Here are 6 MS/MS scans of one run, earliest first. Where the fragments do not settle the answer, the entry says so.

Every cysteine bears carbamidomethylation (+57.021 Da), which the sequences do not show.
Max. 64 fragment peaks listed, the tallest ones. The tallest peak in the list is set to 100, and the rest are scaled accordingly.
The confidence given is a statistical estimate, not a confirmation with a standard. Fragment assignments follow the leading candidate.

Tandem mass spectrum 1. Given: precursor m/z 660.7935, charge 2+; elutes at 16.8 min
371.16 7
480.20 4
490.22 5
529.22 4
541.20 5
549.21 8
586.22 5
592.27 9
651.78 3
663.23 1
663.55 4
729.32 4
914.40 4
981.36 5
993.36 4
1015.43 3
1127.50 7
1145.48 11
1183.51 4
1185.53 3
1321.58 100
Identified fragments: 592.27 -> b6, 651.78 -> precursor-H2O²⁺, 729.32 -> b7, 914.40 -> y7, 1015.43 -> y8, 1145.48 -> y9-NH3
Suggested sequence: TGFTGQHCEQR (prob. 0.90)
Bonds covered: 4 of 10
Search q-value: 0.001

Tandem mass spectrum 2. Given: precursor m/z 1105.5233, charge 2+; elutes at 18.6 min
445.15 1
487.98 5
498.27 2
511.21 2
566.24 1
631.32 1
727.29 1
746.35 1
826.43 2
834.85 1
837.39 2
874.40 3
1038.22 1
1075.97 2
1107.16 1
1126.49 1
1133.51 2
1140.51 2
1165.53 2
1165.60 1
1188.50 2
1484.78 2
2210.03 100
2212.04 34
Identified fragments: 445.15 -> b4, 631.32 -> y6, 727.29 -> b7, 746.35 -> y7, 826.43 -> y16²⁺, 874.40 -> y8, 1140.51 -> b11, 2210.03 -> precursor
Suggested sequence: [Acetyl]-SGEENPASKPTPVQDVQGDGR (prob. 0.90)
Bonds covered: 7 of 20
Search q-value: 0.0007

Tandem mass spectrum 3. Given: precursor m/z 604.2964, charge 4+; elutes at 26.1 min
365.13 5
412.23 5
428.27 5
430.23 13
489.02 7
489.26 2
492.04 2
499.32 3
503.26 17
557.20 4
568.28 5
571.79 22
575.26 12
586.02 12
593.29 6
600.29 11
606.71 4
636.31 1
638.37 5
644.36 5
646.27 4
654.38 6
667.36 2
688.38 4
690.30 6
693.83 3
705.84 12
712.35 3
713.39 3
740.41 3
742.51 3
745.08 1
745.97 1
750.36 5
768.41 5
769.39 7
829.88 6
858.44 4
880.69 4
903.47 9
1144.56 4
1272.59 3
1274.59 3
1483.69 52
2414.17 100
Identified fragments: 428.27 -> y3, 499.32 -> y4, 503.26 -> y8²⁺, 571.79 -> y9²⁺, 636.31 -> y10²⁺, 667.36 -> b6, 693.83 -> y11²⁺, 740.41 -> a7, 768.41 -> b7, 858.44 -> y7, 1272.59 -> b11, 1483.69 -> y12, 2414.17 -> precursor
Suggested sequence: DQRPLGTYPDEHFTEEAPRR (prob. 0.99)
Bonds covered: 10 of 19
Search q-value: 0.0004

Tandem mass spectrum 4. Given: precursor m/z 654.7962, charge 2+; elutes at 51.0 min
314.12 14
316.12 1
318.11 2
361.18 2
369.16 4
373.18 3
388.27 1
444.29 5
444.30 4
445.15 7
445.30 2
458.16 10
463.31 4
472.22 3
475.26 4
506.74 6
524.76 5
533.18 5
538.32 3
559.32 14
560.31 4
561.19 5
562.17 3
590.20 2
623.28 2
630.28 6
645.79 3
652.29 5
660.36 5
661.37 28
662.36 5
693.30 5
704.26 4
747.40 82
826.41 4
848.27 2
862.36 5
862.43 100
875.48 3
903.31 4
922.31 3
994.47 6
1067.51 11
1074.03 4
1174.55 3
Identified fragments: 562.17 -> b5, 645.79 -> precursor-H2O²⁺, 747.40 -> y6, 862.43 -> y7
Suggested sequence: DMEADQTTLER (prob. 0.45)

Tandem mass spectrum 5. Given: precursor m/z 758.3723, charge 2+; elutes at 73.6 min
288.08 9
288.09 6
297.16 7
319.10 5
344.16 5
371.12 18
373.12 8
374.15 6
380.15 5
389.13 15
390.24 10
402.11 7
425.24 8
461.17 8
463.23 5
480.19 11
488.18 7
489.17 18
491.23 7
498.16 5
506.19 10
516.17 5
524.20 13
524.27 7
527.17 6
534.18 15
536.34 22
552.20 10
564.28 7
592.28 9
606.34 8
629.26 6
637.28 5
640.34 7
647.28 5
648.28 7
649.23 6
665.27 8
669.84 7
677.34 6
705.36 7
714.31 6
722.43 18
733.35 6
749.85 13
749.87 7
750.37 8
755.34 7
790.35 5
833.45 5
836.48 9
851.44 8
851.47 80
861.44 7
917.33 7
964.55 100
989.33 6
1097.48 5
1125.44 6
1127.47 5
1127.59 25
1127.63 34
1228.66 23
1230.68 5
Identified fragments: none
Suggested sequence: not identified

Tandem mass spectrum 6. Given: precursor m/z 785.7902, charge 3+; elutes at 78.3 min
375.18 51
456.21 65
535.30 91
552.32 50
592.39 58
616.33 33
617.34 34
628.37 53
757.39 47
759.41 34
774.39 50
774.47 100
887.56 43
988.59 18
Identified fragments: 616.33 -> b7, 774.39 -> b9, 774.47 -> y7, 887.56 -> y8, 988.59 -> y9
Suggested sequence: ALSGTSVASPVVAGAVTLLVSTVQK (prob. 0.60)

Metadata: The peptides come from proteins digested with trypsin. Instrument used: Q Exactive.